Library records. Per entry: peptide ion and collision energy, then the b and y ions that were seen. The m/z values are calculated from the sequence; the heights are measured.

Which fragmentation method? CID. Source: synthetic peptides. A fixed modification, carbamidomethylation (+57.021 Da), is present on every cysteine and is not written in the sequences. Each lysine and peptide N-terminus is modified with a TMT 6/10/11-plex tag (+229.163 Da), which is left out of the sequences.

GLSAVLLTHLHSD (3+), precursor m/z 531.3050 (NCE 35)
221.077 / 17 <y2>
287.192 / 7 <b1>
304.643 / 3 <y5++>
355.167 / 10 <y6++>
358.136 / 13 <y3>
400.276 / 16 <b2>
411.709 / 19 <y7++>
468.251 / 31 <y8++>
471.220 / 26 <y4>
487.308 / 69 <b3>
517.785 / 31 <y9++>
553.304 / 3 <y10++>
558.345 / 47 <b4>
561.348 / 32 <b9++>
596.820 / 4 <y11++>
608.279 / 25 <y5>
617.890 / 52 <b10++>
653.362 / 2 <y12++>
657.413 / 100 <b5>
686.419 / 87 <b11++>
709.326 / 58 <y6>
729.935 / 6 <b12++>
770.497 / 55 <b6>
822.410 / 33 <y7>
883.581 / 7 <b7>
935.495 / 10 <y8>
984.629 / 6 <b8>

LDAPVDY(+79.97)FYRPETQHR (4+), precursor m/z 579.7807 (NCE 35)
312.178 / 4 <y2>
384.193 / 2 <y6++>
458.281 / 5 <b2>
462.244 / 7 <y7++>
492.886 / 3 <y10+++>
529.318 / 59 <b3>
531.228 / 46 <y11+++>
541.284 / 2 <y4>
543.776 / 13 <y8++>
564.251 / 2 <y12+++>
596.602 / 36 <y13+++>
617.310 / 7 <y9++>
620.281 / 4 <y14+++>
626.371 / 2 <b4>
714.668 / 1 <b15+++>
725.440 / 15 <b5>
738.825 / 24 <y10++>
767.379 / 2 <y6>
775.368 / 2 <b10++>
796.338 / 100 <y11++>
840.466 / 2 <b6>
845.872 / 22 <y12++>
894.399 / 2 <y13++>
1083.496 / 1 <b7>

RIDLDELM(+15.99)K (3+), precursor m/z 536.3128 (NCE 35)
307.695 / 50 <b3++>
376.276 / 25 <y1>
421.750 / 100 <b5++>
486.272 / 38 <b6++>
523.311 / 19 <y2>
616.331 / 12 <b8++>
636.395 / 6 <y3>
727.466 / 31 <b4>
765.438 / 25 <y4>
993.549 / 6 <y6>

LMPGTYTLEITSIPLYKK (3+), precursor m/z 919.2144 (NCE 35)
343.254 / 6 <b1>
376.276 / 9 <y1>
474.295 / 17 <b2>
505.344 / 4 <y4++>
610.413 / 4 <y6++>
628.369 / 2 <b4>
653.929 / 2 <y7++>
704.452 / 4 <y8++>
729.417 / 4 <b5>
733.534 / 6 <y2>
760.994 / 6 <y9++>
882.058 / 2 <y11++>
892.480 / 13 <b6>
896.597 / 13 <y3>
932.582 / 2 <y12++>
993.528 / 9 <b7>
1009.681 / 4 <y4>
1106.612 / 100 <b8>
1141.674 / 28 <y16++>
1190.684 / 11 <b17++>
1207.194 / 9 <y17++>
1219.818 / 6 <y6>
1235.654 / 15 <b9>
1306.850 / 4 <y7>
1348.738 / 4 <b10>
1407.898 / 6 <y8>
1520.982 / 2 <y9>
1649.902 / 2 <b13>

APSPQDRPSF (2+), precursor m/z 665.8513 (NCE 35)
253.118 / 1 <y2>
301.207 / 39 <b1>
350.171 / 7 <y3>
398.260 / 1 <b2>
423.709 / 3 <y7++>
467.225 / 2 <y8++>
485.292 / 16 <b3>
491.269 / 52 <b7++>
506.272 / 48 <y4>
515.751 / 4 <y9++>
583.312 / 11 <b9++>
621.299 / 4 <y5>
710.403 / 7 <b5>
825.430 / 47 <b6>
846.410 / 8 <y7>
933.442 / 3 <y8>
981.531 / 1 <b7>
1030.495 / 100 <y9>

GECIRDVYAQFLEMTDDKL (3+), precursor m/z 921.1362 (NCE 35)
287.192 / 2 <b1>
360.210 / 2 <y4++>
423.229 / 3 <b5++>
480.742 / 32 <b6++>
489.360 / 100 <y2>
530.276 / 10 <b7++>
576.265 / 7 <b3>
597.318 / 14 <y8++>
604.387 / 64 <y3>
611.808 / 3 <b8++>
647.327 / 19 <b9++>
689.349 / 3 <b4>
711.356 / 69 <b10++>
719.414 / 29 <y4>
770.400 / 7 <y11++>
784.890 / 49 <b11++>
820.461 / 81 <y5>
841.432 / 95 <b12++>
851.932 / 10 <y12++>
901.466 / 10 <y13++>
905.953 / 81 <b13++>
951.502 / 68 <y6>
958.979 / 7 <y14++>
960.477 / 14 <b6>
971.474 / 53 <b14++>
1021.997 / 14 <b15++>
1059.545 / 5 <b7>
1079.511 / 58 <b16++>
1080.544 / 90 <y7>
1137.024 / 92 <b17++>
1173.587 / 3 <y17++>
1193.629 / 42 <y8>
1293.646 / 15 <b9>
1340.697 / 14 <y9>
1421.704 / 3 <b10>
1468.755 / 10 <y10>
1539.793 / 3 <y11>
1801.924 / 3 <y13>
1810.900 / 3 <b13>
1941.940 / 2 <b14>

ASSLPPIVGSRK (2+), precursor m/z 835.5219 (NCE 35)
301.207 / 6 <b1>
376.276 / 7 <y1>
388.239 / 8 <b2>
475.271 / 33 <b3>
532.377 / 1 <y2>
541.848 / 19 <y8++>
588.355 / 39 <b4>
598.390 / 2 <y9++>
619.409 / 1 <y3>
641.906 / 1 <y10++>
647.888 / 5 <b11++>
676.430 / 8 <y4>
685.408 / 6 <b5>
775.499 / 5 <y5>
895.545 / 3 <b7>
985.636 / 9 <y7>
994.613 / 4 <b8>
1082.688 / 100 <y8>
1195.772 / 6 <y9>
1282.804 / 5 <y10>
1294.768 / 4 <b11>
1369.836 / 8 <y11>

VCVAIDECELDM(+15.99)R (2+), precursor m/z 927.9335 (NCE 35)
322.154 / 22 <y2>
489.269 / 11 <b2>
588.338 / 11 <b3>
659.375 / 22 <b4>
772.459 / 22 <b5>
887.486 / 100 <b6>
968.381 / 33 <y7>
1016.528 / 22 <b7>
1305.602 / 11 <b9>
1533.713 / 100 <b11>

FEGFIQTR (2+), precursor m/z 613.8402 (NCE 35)
175.119 / 6 <y1>
259.158 / 15 <y4++>
276.167 / 6 <y2>
377.239 / 35 <b1>
404.225 / 8 <y3>
506.281 / 85 <b2>
517.309 / 11 <y4>
563.303 / 19 <b3>
664.378 / 8 <y5>
710.371 / 96 <b4>
721.399 / 100 <y6>
823.455 / 89 <b5>
850.442 / 58 <y7>
951.514 / 61 <b6>
1052.561 / 28 <b7>

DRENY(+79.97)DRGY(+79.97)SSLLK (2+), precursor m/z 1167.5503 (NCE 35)
345.197 / 6 <b1>
376.276 / 22 <y1>
489.360 / 9 <y2>
501.298 / 10 <b2>
602.444 / 5 <y3>
616.834 / 3 <y8++>
629.774 / 2 <b7++>
630.341 / 9 <b3>
658.285 / 1 <b8++>
689.476 / 10 <y4>
744.384 / 7 <b4>
776.508 / 2 <y5>
795.862 / 11 <y10++>
823.316 / 4 <b10++>
852.883 / 12 <y11++>
866.832 / 2 <b11++>
917.405 / 2 <y12++>
923.374 / 7 <b12++>
979.916 / 11 <b13++>
987.413 / 9 <b5>
995.455 / 100 <y13++>
1019.538 / 8 <y6>
1076.559 / 16 <y7>
1102.440 / 63 <b6>
1232.660 / 55 <y8>
1258.542 / 7 <b7>
1347.687 / 3 <y9>
1558.593 / 6 <b9>
1590.717 / 4 <y10>
1645.625 / 2 <b10>
1704.760 / 13 <y11>
1732.657 / 1 <b11>
1845.741 / 5 <b12>
1958.825 / 15 <b13>
1989.903 / 14 <y13>

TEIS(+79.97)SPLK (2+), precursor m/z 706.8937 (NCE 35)
331.218 / 6 <b1>
337.226 / 2 <y4++>
376.276 / 42 <y1>
420.725 / 2 <y5++>
460.260 / 26 <b2>
477.267 / 5 <y6++>
489.360 / 9 <y2>
573.345 / 25 <b3>
586.413 / 45 <y3>
673.445 / 100 <y4>
740.343 / 4 <b4>
827.375 / 10 <b5>
840.443 / 10 <y5>
924.428 / 5 <b6>
953.527 / 8 <y6>
1037.512 / 13 <b7>

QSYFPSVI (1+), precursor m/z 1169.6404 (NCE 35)
358.229 / 5 <b1>
415.255 / 2 <y4>
445.261 / 10 <b2>
562.324 / 3 <y5>
608.324 / 38 <b3>
755.393 / 100 <b4>
852.445 / 4 <b5>
939.477 / 19 <b6>
1038.546 / 50 <b7>

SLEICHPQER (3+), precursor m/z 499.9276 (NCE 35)
175.119 / 6 <y1>
265.140 / 5 <y4++>
304.162 / 2 <y2>
333.670 / 12 <y5++>
413.685 / 9 <y6++>
430.286 / 3 <b2>
432.220 / 4 <y3>
470.227 / 17 <y7++>
485.255 / 27 <b6++>
529.273 / 100 <y4>
559.329 / 30 <b3>
591.290 / 1 <y9++>
597.811 / 4 <b8++>
662.332 / 23 <b9++>
666.332 / 21 <y5>
672.413 / 26 <b4>
826.362 / 6 <y6>
832.444 / 35 <b5>
969.503 / 4 <b6>